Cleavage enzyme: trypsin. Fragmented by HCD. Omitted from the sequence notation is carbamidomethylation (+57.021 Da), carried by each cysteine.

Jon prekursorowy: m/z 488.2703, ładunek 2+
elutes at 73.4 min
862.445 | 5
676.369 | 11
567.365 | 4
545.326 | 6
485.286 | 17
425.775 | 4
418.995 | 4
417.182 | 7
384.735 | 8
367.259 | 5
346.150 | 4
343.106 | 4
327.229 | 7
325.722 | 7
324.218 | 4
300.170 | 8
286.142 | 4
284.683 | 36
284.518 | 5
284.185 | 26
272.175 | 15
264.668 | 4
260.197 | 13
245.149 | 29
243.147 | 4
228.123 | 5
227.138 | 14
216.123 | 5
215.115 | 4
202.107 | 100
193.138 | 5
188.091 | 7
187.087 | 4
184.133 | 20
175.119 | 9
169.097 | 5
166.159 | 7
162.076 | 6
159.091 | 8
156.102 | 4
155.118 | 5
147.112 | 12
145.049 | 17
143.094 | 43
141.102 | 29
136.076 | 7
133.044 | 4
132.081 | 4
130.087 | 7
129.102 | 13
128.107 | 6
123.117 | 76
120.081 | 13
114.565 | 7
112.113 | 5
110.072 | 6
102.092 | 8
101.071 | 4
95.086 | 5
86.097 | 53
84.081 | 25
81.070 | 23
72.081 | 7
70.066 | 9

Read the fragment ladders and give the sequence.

Given a precursor m/z of 488.2703 and a charge of 2+, the neutral mass equals 974.526 Da.

y series, read from the C-terminus, starting from water plus a proton (19.018):
y1 147.112: +128.094 = K
y2 260.197: +113.085 = L/I
y? 545.326: +285.129 = maybe E + R, or V + W; order not shown
y? 676.369: +131.043 = M
y? 862.445: +186.076 = W
The last y ion falls 113.09 short of MH+, which corresponds to L/I

What the steps support is LWM{285.129}LK; they leave the rest open. Any L could be I.

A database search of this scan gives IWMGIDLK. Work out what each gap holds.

285.129 Da is GID, whose residues add up to 285.132.
The peptide's calculated mass is 974.526 Da.

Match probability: 99%
Peak annotations: y1 +K 147.112, y2 +L 260.197, y5 +GID 545.326, y6 +M 676.369, y7 +W 862.445, b2 +IW 300.170, y1-18 129.102, y1-17 130.087, a2 272.175, imm. K-17 84.081, imm. L/I 86.097, imm. W 159.091